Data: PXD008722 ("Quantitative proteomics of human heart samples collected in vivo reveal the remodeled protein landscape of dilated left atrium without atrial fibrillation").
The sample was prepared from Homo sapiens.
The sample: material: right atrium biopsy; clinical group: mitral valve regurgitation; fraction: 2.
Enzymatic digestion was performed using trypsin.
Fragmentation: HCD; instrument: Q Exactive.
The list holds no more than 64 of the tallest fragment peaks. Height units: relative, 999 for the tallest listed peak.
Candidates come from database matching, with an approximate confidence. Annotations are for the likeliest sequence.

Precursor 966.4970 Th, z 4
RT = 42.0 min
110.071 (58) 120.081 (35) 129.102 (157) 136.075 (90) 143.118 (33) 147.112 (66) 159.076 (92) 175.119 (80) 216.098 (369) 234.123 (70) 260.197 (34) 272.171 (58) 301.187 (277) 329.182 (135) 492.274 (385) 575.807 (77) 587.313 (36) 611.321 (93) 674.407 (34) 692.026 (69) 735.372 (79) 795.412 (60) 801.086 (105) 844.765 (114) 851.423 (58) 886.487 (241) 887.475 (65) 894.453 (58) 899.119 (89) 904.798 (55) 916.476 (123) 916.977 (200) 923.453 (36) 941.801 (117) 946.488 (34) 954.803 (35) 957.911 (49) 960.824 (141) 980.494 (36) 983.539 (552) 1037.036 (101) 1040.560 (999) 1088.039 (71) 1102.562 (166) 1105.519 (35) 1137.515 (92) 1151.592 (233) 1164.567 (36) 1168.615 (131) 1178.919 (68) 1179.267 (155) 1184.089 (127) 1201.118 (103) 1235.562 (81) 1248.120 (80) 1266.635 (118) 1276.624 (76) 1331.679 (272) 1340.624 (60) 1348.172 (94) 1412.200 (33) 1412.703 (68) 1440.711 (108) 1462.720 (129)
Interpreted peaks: y1 at 147.112; y2 at 260.197; y6 at 674.407; y8 at 886.487; y9 at 983.539; y9^2+ at 492.274; y10 at 1040.560; y11 at 1168.615; y12 at 1331.679; y13 at 1462.720; y33^3+ at 1178.919; b2 at 159.076; b3 at 216.098; b4 at 329.182; b10 at 923.453; b22^2+ at 1088.039; b24^2+ at 1201.118; b24^3+ at 801.086; b25^2+ at 1266.635; b25^3+ at 844.765; b26^2+ at 1348.172; b26^3+ at 899.119; b27^2+ at 1412.200; b27^3+ at 941.801; b28^2+ at 1440.711; b28^3+ at 960.824; y1-H2O at 129.102; y11-NH3 at 1151.592; y11-H2O^2+ at 575.807; a4 at 301.187; immonium H at 110.071; immonium Y at 136.075; b27^2+ isotope at 1412.703
Peptide call: SAGLPSHSSVISQHSKGSKSPDLLMYQGPPDTAEIIK
Confidence: high, 90%
Runners-up: n/a
Chemical formula: C168H272N46O56S
Calculated monoisotopic mass: 3861.9571 Da
Precursor mass error: +0.5 ppm
Bonds covered: 14 of 36
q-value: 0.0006
Source protein: Alpha-ketoglutarate dehydrogenase component 4 (KGD4, P82909)
Position in protein: 42-78
Measured neutral mass: 3861.959 Da
Order not shown by the fragments: S1-A2, P5-V10, I11-D22, P30-D31, T32-I35